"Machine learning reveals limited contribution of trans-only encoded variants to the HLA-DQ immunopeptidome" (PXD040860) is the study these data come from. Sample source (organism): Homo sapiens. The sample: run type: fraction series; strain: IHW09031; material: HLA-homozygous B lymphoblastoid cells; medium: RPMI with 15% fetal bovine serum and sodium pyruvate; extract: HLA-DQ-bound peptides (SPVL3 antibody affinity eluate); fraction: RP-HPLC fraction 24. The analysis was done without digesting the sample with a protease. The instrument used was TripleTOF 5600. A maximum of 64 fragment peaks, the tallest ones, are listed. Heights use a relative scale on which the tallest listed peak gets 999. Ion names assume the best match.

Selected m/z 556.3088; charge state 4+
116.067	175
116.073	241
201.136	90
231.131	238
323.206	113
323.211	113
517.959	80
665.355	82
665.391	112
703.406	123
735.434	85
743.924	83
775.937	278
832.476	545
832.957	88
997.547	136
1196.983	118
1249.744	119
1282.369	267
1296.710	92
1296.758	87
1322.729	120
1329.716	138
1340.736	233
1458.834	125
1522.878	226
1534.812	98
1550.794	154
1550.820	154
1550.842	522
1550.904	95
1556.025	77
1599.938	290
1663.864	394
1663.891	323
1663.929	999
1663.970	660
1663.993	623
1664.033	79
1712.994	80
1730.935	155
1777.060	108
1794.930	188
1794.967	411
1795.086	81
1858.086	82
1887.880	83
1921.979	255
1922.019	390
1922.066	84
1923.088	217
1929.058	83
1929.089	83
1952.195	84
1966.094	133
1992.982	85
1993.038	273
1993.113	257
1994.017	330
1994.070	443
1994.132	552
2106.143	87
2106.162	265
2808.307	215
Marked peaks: y(1) 116.073, b(3) 323.206, b(18)+++ 665.355, b(14)++ 775.937, b(15)++ 832.476, b(18)++ 997.547, b(12)-H2O 1322.729, b(12) 1340.736, a(14) 1522.878, b(14) 1550.842, b(15)-CH4SO 1599.938, b(15) 1663.929, b(16) 1794.967, b(17) 1923.088, a(18) 1966.094, b(18) 1994.070
Leading candidate: PPKPVSKMRM[Oxidation]ATPLLMQALP - 0.45; or PPKPVSKM[Oxidation]RMATPLLMQALP - 0.45